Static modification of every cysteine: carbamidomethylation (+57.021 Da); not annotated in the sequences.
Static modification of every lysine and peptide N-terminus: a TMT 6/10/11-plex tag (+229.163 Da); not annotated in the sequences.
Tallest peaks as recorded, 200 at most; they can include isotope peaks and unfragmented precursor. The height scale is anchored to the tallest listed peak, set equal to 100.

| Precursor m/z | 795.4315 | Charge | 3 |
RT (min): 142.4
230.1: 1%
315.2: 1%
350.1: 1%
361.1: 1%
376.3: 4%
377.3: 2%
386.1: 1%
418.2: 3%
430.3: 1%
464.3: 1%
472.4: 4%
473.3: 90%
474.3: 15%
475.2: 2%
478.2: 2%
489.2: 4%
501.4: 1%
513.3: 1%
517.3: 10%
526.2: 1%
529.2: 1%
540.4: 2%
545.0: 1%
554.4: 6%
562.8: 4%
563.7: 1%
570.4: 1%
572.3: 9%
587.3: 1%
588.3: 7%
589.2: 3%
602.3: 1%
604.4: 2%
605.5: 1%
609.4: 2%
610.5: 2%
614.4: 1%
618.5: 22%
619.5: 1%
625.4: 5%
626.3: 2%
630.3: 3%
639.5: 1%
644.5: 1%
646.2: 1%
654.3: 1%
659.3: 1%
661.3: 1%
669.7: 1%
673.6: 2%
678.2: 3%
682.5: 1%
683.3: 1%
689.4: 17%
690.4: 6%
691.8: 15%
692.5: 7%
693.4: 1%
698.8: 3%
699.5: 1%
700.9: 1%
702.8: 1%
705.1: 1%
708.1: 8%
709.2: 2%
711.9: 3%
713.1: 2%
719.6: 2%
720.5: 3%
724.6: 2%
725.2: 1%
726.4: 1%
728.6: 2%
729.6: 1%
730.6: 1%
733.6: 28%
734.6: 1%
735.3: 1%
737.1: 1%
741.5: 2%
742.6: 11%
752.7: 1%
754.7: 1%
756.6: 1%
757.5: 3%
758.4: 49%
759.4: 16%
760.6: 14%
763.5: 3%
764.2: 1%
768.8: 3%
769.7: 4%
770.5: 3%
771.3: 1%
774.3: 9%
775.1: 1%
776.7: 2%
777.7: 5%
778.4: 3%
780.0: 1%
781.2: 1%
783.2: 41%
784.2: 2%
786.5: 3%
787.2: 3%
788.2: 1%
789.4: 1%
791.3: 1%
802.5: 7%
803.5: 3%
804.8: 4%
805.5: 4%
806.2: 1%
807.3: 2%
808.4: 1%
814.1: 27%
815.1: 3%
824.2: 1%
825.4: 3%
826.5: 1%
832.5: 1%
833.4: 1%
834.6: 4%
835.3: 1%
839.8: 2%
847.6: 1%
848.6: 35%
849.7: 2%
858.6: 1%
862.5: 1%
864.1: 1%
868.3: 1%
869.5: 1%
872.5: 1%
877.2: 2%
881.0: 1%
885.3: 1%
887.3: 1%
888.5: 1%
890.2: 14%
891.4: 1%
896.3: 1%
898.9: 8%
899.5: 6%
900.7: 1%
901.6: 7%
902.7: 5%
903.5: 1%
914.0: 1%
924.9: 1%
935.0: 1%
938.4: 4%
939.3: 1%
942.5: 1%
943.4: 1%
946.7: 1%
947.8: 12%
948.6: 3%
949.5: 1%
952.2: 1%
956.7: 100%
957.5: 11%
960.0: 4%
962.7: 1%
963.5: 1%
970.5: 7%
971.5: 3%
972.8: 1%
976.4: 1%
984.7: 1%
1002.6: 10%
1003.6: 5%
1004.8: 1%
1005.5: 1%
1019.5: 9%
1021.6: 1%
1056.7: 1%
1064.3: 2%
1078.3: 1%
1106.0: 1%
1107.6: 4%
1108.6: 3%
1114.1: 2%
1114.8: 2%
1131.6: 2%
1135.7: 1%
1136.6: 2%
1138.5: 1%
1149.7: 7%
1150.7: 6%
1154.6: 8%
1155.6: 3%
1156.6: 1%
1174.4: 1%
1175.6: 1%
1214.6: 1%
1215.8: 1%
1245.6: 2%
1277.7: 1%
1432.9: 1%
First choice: TVVNDPDHQFTVITDPK
Assignment confidence: 0.99
Alternatives: none
Modified residues: only the fixed ones; Precursor error: -2.6 ppm; Share of listed intensity explained: 65%; Cleavages seen: 11 of 16; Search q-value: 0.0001; Protein match: Cadherin-1 (Cdh1, Q9R0T4); Organism: Rattus norvegicus; Measured neutral mass: 2383.273 Da; Peptide ends: one end was not made by the enzyme; Stretches of unproven order: T1-D5, P6-D7
Peak assignments: {"376.3": "y1", "473.3": "y2", "474.3": "y2 13C", "554.4": "b8²⁺", "588.3": "y3", "589.2": "y3 13C", "618.5": "b9²⁺", "625.4": "b4-H2O", "626.3": "b4-H2O 13C", "689.4": "y4", "690.4": "y4 13C", "691.8": "b10²⁺", "708.1": "y10²⁺", "733.6": "b11-H2O²⁺", "742.6": "b11²⁺", "758.4": "b5", "759.4": "b5 13C", "783.2": "b12-H2O²⁺", "802.5": "y5", "803.5": "y5 13C", "814.1": "y12²⁺", "848.6": "b13²⁺", "890.2": "b14-H2O²⁺", "898.9": "b14²⁺", "901.6": "y6", "902.7": "y6 13C", "947.8": "b15-H2O²⁺", "956.7": "b15²⁺", "970.5": "b7", "971.5": "b7 13C", "1002.6": "y7", "1003.6": "y7 13C", "1107.6": "b8", "1108.6": "b8 13C", "1149.7": "y8", "1150.7": "y8 13C"}

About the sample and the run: The sample comes from Rattus norvegicus. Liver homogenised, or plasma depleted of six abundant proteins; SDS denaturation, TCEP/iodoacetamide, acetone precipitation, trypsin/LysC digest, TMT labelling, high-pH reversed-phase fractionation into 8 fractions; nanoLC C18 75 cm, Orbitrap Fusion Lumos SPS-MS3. Conditions of this sample: strain: Han Wistar (RjHan:WI); time: 12 weeks on diet; diet: CDAA and CSAA animals mixed in one TMT plex. Digested with trypsin. Peptides were fragmented with CID and the spectra were recorded on Orbitrap Fusion Lumos. Low-resolution MS/MS; allow 0.5 m/z on fragment masses.